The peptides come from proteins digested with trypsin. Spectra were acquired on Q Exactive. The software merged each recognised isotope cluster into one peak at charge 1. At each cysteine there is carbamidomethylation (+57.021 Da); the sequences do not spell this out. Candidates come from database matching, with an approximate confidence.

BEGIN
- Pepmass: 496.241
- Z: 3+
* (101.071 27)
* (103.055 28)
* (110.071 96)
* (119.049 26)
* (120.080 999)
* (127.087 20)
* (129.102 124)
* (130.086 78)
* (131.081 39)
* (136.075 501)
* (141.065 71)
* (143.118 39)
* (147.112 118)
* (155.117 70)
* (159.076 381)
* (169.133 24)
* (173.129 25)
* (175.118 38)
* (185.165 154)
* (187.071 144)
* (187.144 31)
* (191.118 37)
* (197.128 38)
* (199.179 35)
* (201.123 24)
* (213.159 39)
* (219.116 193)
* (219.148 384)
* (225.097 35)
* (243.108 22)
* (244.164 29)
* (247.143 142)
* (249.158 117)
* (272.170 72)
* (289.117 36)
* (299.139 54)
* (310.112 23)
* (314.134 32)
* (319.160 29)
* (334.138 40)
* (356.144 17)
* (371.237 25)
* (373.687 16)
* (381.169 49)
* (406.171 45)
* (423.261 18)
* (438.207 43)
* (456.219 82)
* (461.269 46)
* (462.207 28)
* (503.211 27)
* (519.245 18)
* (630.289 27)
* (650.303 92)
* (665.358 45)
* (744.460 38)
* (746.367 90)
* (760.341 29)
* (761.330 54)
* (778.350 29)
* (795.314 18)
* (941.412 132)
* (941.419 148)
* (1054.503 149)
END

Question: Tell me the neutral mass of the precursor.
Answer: Subtract 1.00728 from the m/z and multiply the result by 3: 1485.701 Da.

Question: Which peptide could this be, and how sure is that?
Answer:
- DAFVIYQGHHGDK: 99%

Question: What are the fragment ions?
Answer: 101.071 is imm(Q), 110.071 is imm(H), 120.080 is imm(F), 129.102 is y1-H2O, 130.086 is y1-NH3, 136.075 is imm(Y), 147.112 is y1, 159.076 is a2, 185.165 is internal VI-CO, 187.071 is b2, 213.159 is internal VI, 219.148 is internal FV-CO, 247.143 is internal FV, 310.112 is internal HGD, 319.160 is y3, 334.138 is b3, 381.169 is y7-NH3^2, 438.207 is y4-H2O, 456.219 is y4, 462.207 is y8-H2O^2, 519.245 is y9-NH3^2, 650.303 is y6, 760.341 is y7-H2O, 761.330 is y7-NH3, 778.350 is y7, 941.419 is y8, 1054.503 is y9